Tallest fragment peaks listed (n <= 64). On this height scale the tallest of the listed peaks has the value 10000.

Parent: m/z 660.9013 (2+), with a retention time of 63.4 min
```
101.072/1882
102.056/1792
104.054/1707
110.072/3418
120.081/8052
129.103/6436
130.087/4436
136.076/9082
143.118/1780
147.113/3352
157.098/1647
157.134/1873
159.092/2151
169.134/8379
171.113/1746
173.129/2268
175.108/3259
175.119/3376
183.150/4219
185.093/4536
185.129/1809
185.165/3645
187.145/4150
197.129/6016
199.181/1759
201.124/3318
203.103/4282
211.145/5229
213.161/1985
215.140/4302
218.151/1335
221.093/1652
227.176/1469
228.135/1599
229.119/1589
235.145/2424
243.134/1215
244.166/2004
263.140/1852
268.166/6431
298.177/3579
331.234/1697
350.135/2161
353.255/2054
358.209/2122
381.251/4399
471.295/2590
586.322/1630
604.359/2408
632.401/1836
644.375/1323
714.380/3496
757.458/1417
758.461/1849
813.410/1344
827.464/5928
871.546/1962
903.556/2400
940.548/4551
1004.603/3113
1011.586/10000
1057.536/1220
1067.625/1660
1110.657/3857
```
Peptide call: IPVALLQDLGGPK
Match confidence: 99%
Modifications: none
Precursor mass error: +5.1 ppm
Bond coverage: 11 of 12
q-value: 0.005
Residues whose order the peaks leave open: none
Peak annotations: 147.113 [y1], 244.166 [y2], 358.209 [y4], 471.295 [y5], 586.322 [y6], 714.380 [y7], 827.464 [y8], 940.548 [y9], 1011.586 [y10], 1110.657 [y11], 604.359 [y12^2], 211.145 [b2], 381.251 [b4], 129.103 [y1-H2O], 130.087 [y1-NH3], 183.150 [a2], 353.255 [a4], 228.135 [LGG internal], 268.166 [PVA internal], 101.072 [imm Q]

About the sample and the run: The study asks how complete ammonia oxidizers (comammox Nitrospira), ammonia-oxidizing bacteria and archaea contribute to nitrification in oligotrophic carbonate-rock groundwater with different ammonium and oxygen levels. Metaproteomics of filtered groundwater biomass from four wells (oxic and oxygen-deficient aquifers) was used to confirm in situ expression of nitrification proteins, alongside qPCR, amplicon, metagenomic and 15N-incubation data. Recorded for this sample: material: groundwater filter biomass (0.2 µm); setting: karstic carbonate rock aquifer groundwater; extract: phenol-chloroform protein extract, in-gel tryptic digest. The protease used was trypsin. Acquired on Q Exactive HF with HCD.